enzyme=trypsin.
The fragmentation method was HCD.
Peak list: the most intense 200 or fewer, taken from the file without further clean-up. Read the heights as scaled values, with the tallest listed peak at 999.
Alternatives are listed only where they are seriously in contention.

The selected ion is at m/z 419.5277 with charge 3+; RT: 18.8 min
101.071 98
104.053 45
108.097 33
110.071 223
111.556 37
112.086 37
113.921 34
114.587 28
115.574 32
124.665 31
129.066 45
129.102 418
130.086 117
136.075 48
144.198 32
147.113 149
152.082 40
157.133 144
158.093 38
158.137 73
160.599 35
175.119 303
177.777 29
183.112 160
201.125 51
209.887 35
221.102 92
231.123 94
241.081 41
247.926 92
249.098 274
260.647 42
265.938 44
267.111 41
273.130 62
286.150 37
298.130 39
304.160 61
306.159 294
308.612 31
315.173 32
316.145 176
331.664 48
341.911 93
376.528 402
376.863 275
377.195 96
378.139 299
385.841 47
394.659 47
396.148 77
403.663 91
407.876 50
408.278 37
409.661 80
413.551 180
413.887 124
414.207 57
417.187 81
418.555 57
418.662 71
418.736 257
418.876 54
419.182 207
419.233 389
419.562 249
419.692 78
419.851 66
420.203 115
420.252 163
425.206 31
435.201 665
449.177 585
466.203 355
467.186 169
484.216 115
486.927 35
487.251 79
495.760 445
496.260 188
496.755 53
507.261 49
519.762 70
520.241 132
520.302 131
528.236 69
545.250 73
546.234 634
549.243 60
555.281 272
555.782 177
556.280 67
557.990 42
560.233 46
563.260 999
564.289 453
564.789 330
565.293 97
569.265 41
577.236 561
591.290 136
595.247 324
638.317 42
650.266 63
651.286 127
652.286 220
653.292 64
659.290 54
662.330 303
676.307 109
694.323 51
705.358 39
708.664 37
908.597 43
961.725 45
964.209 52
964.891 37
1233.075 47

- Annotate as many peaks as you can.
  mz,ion
175.119,y1 +R
306.159,y2 +M
435.201,y3 +E
563.260,y4 +Q
662.330,y5 +V
331.664,y5^2+
267.111,b2 +(ac)-SH
396.148,b3 +E
467.186,b4 +A
595.247,b5 +Q
298.130,b5^2+
694.323,b6 +V
158.093,y1-NH3
417.187,y3-H2O
545.250,y4-H2O
546.234,y4-NH3
273.130,y4-H2O^2+
249.098,b2-H2O
378.139,b3-H2O
449.177,b4-H2O
577.236,b5-H2O
676.307,b6-H2O
466.203,internal-HEAQ
101.071,Imm-Q
104.053,Imm-M
110.071,Imm-H
112.086,Imm-R-NH3

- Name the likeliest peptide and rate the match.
  1) (ac)-SHEAQVQEMR [99%]

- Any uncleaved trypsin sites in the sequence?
  No site was missed.

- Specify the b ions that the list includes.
  b2, b3, b4, b5 and b6.

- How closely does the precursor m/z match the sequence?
  With a calculated m/z of 419.5278, the error comes to -0.2 ppm.

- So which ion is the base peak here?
  The m/z 563.260 peak is y4, meaning the last 4 residues (QEMR), charge 1+.